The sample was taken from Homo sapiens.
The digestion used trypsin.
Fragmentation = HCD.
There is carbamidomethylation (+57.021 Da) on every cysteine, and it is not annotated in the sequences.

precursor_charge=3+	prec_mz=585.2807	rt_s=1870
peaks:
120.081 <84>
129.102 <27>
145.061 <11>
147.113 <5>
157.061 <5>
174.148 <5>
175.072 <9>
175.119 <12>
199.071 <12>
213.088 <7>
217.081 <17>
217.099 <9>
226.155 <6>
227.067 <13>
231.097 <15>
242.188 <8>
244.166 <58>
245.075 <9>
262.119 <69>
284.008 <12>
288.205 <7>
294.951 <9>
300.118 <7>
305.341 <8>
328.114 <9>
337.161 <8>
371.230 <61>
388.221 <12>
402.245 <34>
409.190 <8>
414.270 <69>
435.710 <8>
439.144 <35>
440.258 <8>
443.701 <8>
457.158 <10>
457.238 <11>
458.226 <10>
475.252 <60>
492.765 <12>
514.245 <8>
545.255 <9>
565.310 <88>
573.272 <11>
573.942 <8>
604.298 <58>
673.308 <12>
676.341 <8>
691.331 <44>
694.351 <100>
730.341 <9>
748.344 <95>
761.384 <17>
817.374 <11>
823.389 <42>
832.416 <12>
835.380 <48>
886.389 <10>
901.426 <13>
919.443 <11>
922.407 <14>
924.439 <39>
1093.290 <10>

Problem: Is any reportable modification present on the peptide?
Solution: None to report.

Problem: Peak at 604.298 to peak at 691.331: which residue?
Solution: A difference of 87.033 is observed; it matches serine (S), residue mass 87.032.

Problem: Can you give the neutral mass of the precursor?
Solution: Neutral mass: 1752.820 Da; formula: (m/z − 1.00728) × 3.

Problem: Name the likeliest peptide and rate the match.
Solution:
1. FNIKEEASSGSESGSPK (confident)

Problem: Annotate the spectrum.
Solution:
* 147.113 = y1
* 244.166 = y2
* 388.221 = y4
* 475.252 = y5
* 604.298 = y6
* 691.331 = y7
* 748.344 = y8
* 835.380 = y9
* 922.407 = y10
* 262.119 = b2
* 761.384 = b6
* 832.416 = b7
* 129.102 = y1-H2O
* 226.155 = y2-H2O
* 457.238 = y5-H2O
* 458.226 = y5-NH3
* 337.161 = y7-H2O++
* 730.341 = y8-H2O
* 817.374 = y9-H2O
* 409.190 = y9-H2O++
* 145.061 = int. SG
* 157.061 = int. SS-H2O
* 175.072 = int. SS
* 199.071 = int. SE-H2O
* 217.081 = int. SE
* 242.188 = int. IK
* 371.230 = int. IKE
* 120.081 = immonium F